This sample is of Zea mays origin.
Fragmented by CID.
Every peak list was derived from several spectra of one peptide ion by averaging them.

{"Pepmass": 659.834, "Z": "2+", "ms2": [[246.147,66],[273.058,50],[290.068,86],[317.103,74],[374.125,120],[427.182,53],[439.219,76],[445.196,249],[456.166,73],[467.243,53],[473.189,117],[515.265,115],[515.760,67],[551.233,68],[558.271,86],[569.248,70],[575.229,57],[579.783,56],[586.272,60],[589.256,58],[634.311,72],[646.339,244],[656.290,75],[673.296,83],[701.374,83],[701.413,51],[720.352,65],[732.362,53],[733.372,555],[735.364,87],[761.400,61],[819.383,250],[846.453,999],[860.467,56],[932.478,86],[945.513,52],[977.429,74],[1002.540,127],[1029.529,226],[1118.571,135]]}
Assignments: y2 +AR at 246.147, y6 at 646.339, y7 +S at 733.372, y8 +L at 846.453, y9 +V at 945.513, y10 +G at 1002.540, b3 +NSD at 317.103, b4 +G at 374.125, b5 +V at 473.189, b6 +L at 586.272, b7 +S at 673.296, b5-NH3 at 456.166, b6-NH3 at 569.248, a5 at 445.196, a6 at 558.271
Putative peptide: NSDGVLSGTELAR
Posterior probability: 99%
PTMs: none
Formula: C53H91N17O22
Calculated monoisotopic mass: 1317.6525 Da
Share of listed intensity explained: 59%